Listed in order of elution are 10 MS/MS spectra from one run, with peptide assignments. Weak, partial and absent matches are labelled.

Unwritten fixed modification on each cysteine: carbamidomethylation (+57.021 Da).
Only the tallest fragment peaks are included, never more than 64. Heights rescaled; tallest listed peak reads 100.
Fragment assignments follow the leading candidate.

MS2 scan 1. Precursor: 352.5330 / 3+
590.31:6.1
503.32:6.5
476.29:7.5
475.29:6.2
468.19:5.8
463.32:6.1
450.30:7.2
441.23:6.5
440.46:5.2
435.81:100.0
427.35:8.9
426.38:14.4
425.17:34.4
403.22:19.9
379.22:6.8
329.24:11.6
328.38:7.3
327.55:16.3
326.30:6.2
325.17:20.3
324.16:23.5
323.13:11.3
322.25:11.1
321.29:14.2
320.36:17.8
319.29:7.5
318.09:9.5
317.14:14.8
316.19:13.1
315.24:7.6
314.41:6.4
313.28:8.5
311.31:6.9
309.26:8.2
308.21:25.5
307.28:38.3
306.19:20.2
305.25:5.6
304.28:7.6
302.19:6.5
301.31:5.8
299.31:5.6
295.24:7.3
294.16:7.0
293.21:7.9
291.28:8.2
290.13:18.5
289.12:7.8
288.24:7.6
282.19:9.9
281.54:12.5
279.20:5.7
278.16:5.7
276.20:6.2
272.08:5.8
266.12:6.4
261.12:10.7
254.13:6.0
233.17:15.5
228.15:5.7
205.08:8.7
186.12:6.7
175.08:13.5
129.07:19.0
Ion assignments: -
Interpretation: not identified

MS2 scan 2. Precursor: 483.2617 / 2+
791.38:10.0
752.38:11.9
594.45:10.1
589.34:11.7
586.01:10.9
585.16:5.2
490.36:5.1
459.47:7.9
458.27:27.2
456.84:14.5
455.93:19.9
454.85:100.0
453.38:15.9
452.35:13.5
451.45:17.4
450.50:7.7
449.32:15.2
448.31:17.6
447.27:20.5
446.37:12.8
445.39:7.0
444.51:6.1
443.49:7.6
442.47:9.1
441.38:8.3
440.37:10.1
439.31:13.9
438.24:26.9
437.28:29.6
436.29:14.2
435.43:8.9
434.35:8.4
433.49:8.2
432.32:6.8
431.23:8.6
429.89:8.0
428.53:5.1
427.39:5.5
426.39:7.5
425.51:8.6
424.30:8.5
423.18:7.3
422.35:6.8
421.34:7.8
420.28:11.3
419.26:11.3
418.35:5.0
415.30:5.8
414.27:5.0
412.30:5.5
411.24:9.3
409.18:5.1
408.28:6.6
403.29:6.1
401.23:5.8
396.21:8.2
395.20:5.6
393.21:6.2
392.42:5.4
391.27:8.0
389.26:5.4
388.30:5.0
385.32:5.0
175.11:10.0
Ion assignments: -
Interpretation: no reliable match

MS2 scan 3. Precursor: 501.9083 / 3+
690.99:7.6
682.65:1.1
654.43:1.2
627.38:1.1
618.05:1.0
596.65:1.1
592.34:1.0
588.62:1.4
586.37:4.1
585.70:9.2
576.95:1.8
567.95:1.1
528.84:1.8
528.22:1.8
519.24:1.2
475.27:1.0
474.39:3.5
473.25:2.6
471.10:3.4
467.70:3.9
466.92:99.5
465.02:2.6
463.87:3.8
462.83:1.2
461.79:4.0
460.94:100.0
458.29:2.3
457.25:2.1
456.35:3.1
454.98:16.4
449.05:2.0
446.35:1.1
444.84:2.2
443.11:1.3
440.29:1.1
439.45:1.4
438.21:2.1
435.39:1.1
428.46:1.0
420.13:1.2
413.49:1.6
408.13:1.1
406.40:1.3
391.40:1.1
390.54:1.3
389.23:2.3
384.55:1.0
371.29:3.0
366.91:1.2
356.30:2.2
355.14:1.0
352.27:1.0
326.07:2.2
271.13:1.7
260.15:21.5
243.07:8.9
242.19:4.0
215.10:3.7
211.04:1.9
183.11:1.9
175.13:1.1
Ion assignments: -
Interpretation: unassigned

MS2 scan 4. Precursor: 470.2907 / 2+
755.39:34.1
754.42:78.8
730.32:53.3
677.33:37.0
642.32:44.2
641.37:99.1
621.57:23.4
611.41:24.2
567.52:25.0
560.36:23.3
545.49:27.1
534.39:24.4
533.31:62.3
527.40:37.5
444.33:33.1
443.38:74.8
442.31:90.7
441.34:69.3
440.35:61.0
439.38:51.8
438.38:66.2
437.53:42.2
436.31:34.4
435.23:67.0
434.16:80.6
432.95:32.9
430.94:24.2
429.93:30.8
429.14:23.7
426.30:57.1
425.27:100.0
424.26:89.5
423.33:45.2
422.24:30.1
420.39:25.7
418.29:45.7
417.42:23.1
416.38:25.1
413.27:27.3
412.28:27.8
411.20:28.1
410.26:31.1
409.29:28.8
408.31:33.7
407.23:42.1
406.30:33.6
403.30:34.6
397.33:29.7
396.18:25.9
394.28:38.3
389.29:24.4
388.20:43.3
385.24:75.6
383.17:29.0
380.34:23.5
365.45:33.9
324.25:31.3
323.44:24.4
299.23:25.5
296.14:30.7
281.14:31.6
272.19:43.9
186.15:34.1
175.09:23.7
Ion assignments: 175.09 y1, 186.15 b2, 272.19 y2, 299.23 b3, 385.24 y3, 396.18 b4-NH3, 527.40 y5, 641.37 y6, 642.32 y6 isotope, 754.42 y7, 755.39 y7 isotope
Interpretation: GKINAALPR (good)
Molecular formula: C41H74N14O11 | Calculated mass: 938.5661 Da | Precursor mass error: +0.7 ppm | Matched intensity: 20%

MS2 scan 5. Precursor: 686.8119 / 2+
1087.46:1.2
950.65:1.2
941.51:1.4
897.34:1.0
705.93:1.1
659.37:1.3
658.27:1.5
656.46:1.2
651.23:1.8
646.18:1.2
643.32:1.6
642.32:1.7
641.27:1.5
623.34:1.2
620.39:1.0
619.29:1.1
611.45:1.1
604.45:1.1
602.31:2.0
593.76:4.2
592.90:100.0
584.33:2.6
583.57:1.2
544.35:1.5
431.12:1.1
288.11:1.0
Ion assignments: 592.90 y10^2+
Interpretation: GMPPNTNEEDLR (fair)

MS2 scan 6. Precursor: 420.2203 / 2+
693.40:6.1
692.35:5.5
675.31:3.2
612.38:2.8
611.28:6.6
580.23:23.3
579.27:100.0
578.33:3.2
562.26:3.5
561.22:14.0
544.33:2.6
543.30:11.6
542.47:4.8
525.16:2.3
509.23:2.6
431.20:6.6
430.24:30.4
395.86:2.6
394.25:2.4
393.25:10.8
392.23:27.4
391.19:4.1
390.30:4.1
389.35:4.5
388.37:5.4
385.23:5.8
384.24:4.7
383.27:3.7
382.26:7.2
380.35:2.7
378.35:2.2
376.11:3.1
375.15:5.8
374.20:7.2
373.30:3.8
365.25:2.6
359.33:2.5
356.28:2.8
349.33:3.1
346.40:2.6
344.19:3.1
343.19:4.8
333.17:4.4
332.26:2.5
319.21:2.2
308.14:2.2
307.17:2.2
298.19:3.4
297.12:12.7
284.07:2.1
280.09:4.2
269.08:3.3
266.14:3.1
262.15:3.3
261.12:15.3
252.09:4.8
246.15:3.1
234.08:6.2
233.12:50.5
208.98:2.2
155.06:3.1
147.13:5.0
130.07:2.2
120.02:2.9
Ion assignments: -
Interpretation: no reliable match

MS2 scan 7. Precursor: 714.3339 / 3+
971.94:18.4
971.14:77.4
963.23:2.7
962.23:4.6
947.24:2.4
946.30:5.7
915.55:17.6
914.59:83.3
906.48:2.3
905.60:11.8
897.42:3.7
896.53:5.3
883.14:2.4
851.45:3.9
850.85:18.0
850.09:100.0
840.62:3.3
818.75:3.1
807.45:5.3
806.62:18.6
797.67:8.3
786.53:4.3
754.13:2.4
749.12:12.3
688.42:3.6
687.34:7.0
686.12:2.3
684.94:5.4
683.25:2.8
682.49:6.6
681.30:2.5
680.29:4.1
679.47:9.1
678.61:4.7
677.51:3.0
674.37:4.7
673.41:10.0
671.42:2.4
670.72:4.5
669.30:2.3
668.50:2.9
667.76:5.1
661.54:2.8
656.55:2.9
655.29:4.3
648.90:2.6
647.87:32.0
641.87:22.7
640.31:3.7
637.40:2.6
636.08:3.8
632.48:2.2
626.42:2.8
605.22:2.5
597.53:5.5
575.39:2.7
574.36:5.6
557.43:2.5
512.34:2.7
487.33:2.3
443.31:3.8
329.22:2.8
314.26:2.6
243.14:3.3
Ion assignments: -
Interpretation: unidentified

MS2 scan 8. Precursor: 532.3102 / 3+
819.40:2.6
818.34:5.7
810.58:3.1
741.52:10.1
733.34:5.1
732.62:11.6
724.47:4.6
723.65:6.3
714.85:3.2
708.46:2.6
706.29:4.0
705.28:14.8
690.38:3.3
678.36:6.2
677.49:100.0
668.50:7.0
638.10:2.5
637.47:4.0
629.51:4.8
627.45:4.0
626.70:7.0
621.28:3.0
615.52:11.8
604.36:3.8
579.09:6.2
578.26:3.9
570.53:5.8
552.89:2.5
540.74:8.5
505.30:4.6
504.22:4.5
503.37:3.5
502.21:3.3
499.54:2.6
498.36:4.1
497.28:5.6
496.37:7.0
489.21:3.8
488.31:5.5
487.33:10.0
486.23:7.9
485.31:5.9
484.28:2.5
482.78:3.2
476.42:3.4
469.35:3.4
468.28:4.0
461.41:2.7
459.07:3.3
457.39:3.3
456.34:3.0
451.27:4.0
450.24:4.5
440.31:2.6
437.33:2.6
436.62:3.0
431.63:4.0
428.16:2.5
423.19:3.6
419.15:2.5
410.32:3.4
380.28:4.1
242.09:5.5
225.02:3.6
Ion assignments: 242.09 b2, 456.34 b4, 487.33 b9-H2O^2+, 604.36 y6, 677.49 y13^2+, 705.28 y7, 706.29 y7 isotope, 732.62 y14-H2O^2+, 741.52 y14^2+, 818.34 y8, 819.40 y8 isotope
Interpretation: IQTIAHLLTAGEVTK (good)
Molecular formula: C71H123N19O22 | Calculated mass: 1593.9090 Da | Precursor mass error: -0.1 ppm | Matched intensity: 43%

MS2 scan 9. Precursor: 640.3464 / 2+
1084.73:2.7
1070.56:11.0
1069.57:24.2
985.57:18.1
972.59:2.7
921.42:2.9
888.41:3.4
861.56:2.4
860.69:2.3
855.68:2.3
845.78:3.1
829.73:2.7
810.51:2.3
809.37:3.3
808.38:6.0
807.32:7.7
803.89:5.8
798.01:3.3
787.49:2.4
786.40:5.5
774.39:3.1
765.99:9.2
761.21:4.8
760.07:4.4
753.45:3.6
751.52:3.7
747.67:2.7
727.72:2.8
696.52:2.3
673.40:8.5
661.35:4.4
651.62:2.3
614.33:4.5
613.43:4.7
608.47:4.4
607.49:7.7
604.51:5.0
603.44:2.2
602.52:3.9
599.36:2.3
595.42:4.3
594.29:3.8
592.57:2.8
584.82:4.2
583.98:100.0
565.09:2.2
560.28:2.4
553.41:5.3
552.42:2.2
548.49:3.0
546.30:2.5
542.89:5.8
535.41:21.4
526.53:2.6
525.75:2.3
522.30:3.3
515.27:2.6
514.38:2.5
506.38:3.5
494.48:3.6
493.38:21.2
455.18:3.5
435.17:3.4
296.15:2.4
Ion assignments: 455.18 y5, 535.41 y10^2+, 583.98 y11^2+, 607.49 b5, 673.40 y7, 786.40 y8, 787.49 y8 isotope, 972.59 y9, 1069.57 y10, 1070.56 y10 isotope
Interpretation: IPPWLSMPGGPK (good)
Molecular formula: C61H94N14O14S | Calculated mass: 1278.6795 Da | Precursor mass error: -1.0 ppm | Matched intensity: 45%

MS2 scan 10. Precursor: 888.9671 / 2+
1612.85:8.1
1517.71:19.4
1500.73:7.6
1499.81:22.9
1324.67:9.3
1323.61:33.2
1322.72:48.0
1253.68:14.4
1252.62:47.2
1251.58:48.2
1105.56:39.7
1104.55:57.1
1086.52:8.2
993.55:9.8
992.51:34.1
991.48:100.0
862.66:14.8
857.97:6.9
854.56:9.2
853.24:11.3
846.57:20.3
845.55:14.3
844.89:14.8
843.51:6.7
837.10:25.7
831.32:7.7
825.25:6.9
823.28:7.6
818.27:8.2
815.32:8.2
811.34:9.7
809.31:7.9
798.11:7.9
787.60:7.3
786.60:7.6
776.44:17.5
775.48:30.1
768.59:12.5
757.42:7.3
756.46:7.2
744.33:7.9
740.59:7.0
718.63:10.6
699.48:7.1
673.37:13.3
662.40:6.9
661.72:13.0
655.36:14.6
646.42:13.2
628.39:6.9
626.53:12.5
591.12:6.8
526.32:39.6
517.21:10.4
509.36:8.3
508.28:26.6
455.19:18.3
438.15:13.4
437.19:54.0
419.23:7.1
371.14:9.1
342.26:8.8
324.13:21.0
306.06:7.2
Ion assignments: -
Interpretation: none found

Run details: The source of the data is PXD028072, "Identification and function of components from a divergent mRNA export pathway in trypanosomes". The biological source of the sample is Trypanosoma cruzi Dm28c. Conditions of this sample: strain: Dm28c; treatment: pull-down bait TcSub2. For digestion, trypsin was used. The mass spectrometer used for acquisition was LTQ Orbitrap XL ETD. The fragment scans are low resolution (about ±0.5 m/z).